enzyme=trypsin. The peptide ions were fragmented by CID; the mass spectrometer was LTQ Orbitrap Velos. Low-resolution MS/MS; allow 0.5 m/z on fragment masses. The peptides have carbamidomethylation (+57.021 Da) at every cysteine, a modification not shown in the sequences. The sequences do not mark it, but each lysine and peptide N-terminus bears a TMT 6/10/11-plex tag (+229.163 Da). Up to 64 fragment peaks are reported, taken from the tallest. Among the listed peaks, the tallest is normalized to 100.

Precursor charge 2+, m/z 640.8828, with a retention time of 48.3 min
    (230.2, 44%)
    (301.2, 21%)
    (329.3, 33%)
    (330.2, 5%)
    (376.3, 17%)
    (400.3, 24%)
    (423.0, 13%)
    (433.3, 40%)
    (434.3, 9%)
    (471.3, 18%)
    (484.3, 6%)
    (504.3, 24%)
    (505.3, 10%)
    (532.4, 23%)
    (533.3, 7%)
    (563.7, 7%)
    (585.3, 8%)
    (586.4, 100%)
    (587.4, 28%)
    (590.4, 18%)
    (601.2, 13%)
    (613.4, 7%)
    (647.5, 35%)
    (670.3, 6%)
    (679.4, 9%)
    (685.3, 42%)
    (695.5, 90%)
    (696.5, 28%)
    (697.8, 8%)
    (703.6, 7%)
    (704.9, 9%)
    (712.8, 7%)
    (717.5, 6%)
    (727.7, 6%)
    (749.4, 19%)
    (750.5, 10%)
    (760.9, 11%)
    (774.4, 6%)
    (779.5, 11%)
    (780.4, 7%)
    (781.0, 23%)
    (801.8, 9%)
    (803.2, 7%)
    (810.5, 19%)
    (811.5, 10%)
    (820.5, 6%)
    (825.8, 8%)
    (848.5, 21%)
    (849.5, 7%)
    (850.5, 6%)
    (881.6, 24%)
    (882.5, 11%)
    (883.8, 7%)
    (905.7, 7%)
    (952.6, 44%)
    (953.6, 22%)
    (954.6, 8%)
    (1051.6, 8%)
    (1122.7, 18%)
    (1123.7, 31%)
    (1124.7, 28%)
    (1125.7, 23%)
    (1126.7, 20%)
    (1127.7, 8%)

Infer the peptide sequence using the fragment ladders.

The neutral mass calculated from the precursor m/z 640.8828 and charge 2+ is 1279.751 Da.

Take water plus a proton (19.018) as the start and read the y series from the C-terminus:
y1 376.3: +357.3 = K(+229.16)
y2 433.3: +57.0 = G
y3 532.4: +99.1 = V
y4 695.5: +163.1 = Y
y5 810.5: +115.0 = D
y6 881.6: +71.1 = A
y7 952.6: +71.0 = A
Between the last y ion and the whole peptide (MH+): 328.2 = V with the terminal +229.16

b series (read from the N-terminus; start 1.007, a proton):
b1 329.3: +328.3 = V with the terminal +229.16
b2 400.3: +71.0 = A
b3 471.3: +71.0 = A
b4 586.4: +115.1 = D
b5 749.4: +163.0 = Y
b6 848.5: +99.1 = V
MH+ minus water minus the last b ion: 414.2 = perhaps G + K(+229.16) (order unknown)

Result: VAADYVGK, 1279.754 Da (calculated).

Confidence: 99%
Interpreted peaks:
mz,ion
301.2,a1
329.3,b1
376.3,y1
400.3,b2
433.3,y2
434.3,y2 13C
471.3,b3
532.4,y3
533.3,y3 13C
586.4,b4
587.4,b4 13C
695.5,y4
696.5,y4 13C
749.4,b5
750.5,b5 13C
810.5,y5
811.5,y5 13C
820.5,a6
848.5,b6
849.5,b6 13C
881.6,y6
882.5,y6 13C
952.6,y7
953.6,y7 13C